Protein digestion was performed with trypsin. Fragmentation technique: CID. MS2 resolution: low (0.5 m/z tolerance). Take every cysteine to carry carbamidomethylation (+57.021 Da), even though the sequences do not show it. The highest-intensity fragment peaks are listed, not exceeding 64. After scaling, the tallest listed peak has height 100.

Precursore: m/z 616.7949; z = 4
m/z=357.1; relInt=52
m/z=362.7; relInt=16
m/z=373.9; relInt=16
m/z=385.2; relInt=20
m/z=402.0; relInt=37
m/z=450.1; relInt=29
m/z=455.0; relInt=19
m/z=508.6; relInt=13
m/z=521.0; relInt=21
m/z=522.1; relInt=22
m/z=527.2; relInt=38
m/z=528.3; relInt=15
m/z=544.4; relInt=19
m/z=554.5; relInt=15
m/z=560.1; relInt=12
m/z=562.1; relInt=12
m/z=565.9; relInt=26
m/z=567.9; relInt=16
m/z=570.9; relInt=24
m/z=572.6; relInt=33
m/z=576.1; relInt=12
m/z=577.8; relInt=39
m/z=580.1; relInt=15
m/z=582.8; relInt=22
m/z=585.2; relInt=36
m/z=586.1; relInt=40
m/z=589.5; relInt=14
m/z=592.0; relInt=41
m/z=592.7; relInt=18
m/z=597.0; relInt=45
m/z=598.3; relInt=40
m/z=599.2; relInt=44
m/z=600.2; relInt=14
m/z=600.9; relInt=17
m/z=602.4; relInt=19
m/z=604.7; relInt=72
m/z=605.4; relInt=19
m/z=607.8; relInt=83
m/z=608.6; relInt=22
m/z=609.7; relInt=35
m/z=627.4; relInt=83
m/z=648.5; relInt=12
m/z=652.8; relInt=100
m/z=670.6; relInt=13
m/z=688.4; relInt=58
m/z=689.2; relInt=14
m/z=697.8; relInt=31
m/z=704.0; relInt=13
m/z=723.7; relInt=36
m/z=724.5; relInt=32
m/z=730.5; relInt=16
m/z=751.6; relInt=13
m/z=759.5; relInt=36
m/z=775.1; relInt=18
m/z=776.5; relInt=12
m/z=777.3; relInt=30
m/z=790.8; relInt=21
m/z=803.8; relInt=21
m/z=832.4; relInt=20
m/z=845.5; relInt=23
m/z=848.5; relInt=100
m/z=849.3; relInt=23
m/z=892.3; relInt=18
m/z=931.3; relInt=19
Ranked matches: {"HHVPNPSNGELHSQYHGYYVK with an M+1 precursor": "80%", "HHVPNPSN[+0.9840]GELHSQYHGYYVK": "10%"}
Either deamidation, or the instrument picked a heavier isotope.
Precursor neutral mass: 2463.150 Da (M+1 peak)
Labelled peaks for the first candidate:
385.2,b7++
585.2,b5
592.0,b11++
697.8,y11++
704.0,b13++
790.8,y13++